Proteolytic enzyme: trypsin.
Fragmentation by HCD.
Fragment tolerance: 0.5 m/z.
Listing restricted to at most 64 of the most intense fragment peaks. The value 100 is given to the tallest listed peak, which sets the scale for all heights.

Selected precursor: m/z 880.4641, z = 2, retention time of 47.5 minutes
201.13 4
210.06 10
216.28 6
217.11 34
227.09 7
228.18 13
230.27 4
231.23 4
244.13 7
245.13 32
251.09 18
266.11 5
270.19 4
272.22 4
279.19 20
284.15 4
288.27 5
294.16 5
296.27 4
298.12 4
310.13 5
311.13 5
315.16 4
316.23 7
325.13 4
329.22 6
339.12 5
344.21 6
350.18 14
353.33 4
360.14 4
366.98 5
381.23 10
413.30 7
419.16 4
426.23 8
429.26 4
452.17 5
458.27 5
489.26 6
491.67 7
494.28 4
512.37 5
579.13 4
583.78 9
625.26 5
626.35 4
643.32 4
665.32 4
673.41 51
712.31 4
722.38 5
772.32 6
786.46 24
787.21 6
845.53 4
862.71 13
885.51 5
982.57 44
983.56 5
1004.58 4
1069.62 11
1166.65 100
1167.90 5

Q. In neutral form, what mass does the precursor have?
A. The calculation (m/z − 1.00728) × 2 returns 1758.914 Da.

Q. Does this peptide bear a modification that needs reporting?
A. No modifications to list.

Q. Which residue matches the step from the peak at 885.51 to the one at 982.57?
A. A gap of 97.06 fits proline (P), residue mass 97.05.

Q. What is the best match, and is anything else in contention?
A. MFAPFPSPVLPSNLSR - 0.99

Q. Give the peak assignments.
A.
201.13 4 unknown
210.06 10 unknown
216.28 6 unknown
217.11 34 unknown
227.09 7 unknown
228.18 13 unknown
230.27 4 unknown
231.23 4 unknown
244.13 7 y2-H2O
245.13 32 y2-NH3
251.09 18 a2
266.11 5 unknown
270.19 4 unknown
272.22 4 unknown
279.19 20 b2
284.15 4 unknown
288.27 5 unknown
294.16 5 unknown
296.27 4 unknown
298.12 4 unknown
310.13 5 unknown
311.13 5 unknown
315.16 4 unknown
316.23 7 unknown
325.13 4 unknown
329.22 6 unknown
339.12 5 unknown
344.21 6 unknown
350.18 14 b3
353.33 4 unknown
360.14 4 unknown
366.98 5 unknown
381.23 10 unknown
413.30 7 unknown
419.16 4 a4
426.23 8 unknown
429.26 4 b4-H2O
452.17 5 unknown
458.27 5 unknown
489.26 6 y4
491.67 7 unknown
494.28 4 unknown
512.37 5 unknown
579.13 4 unknown
583.78 9 y11^2
625.26 5 unknown
626.35 4 unknown
643.32 4 unknown
665.32 4 unknown
673.41 51 y6
712.31 4 unknown
722.38 5 unknown
772.32 6 unknown
786.46 24 y7
787.21 6 unknown
845.53 4 unknown
862.71 13 unknown
885.51 5 y8
982.57 44 y9
983.56 5 y9 M+1
1004.58 4 unknown
1069.62 11 y10
1166.65 100 y11
1167.90 5 unknown

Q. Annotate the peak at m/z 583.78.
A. Ion y11^2 is the peak at m/z 583.78: the last 11 residues (PSPVLPSNLSR), charge 2+.

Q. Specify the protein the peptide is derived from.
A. Helicase ARIP4 (RAD54L2, Q9Y4B4), residues 1396 to 1411.

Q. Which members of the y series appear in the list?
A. y4, y6, y7, y8, y9, y10 and y11.

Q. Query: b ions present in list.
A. b2 and b3.